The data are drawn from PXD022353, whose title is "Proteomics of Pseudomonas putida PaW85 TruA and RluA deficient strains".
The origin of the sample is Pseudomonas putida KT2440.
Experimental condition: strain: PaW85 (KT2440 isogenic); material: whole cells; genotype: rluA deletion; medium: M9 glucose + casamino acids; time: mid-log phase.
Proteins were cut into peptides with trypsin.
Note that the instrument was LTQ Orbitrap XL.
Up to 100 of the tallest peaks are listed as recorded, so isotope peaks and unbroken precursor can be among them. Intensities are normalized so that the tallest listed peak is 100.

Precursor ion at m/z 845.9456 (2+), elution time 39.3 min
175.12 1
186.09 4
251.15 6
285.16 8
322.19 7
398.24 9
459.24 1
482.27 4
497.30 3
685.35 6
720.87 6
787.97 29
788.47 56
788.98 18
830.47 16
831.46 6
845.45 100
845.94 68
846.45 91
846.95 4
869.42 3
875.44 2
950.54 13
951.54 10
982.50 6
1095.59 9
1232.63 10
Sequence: LHAHHLLSEGHANVR
P(correct): 99%
Alternative assignments: none
Modified residues: none; Error: -2.7 ppm; Protein: tRNA sulfurtransferase (thiI, Q88CY4); Residues: 465-479; Observed mass: 1689.877 Da
Fragment assignments: {"175.12": "y(1)", "251.15": "b(2)", "285.16": "int. ANV", "322.19": "b(3)", "459.24": "b(4)", "685.35": "y(12) 2+", "720.87": "y(13) 2+", "845.94": "prec 2+", "846.45": "prec 2+ iso1", "846.95": "prec 2+ iso2", "869.42": "y(8)", "982.50": "y(9)", "1095.59": "b(10)", "1232.63": "b(11)"}